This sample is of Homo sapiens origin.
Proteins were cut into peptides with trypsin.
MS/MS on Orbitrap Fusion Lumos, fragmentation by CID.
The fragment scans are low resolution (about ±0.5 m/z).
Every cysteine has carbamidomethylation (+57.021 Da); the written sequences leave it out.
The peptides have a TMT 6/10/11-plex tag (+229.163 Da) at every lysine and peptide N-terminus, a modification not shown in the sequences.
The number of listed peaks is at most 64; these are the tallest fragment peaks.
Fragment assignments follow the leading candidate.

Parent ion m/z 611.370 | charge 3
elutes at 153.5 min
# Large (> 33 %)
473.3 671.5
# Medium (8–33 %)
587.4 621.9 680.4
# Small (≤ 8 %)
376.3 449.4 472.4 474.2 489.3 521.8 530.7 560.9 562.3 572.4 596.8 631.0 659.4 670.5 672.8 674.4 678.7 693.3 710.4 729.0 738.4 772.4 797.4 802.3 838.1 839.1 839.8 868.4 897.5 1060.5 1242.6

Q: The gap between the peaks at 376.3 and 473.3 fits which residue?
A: Taking the difference yields 97.0, in agreement with proline (P), residue mass 97.1.

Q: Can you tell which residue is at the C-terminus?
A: The residue is lysine (K).

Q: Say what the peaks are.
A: y1+ (376.3); y2+ (473.3); y2+ isotope (474.2); b7-H2O++ (521.8); b7++ (530.7); b8++ (587.4); b9-H2O++ (621.9); b9++ (631.0); y4+ (659.4); b10-H2O++ (671.5); b7+ (1060.5); b9-H2O+ (1242.6)

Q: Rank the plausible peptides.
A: EPLINTYISVPK
Estimated probability: 0.99

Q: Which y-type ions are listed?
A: y1, y2 and y4.

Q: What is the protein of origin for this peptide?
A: Trafficking protein particle complex subunit 5 (TRAPPC5, Q8IUR0), residues 121 to 132.

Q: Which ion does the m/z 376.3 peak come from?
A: Ion y1+ is the peak at m/z 376.3: the last residue (K), charge 1+.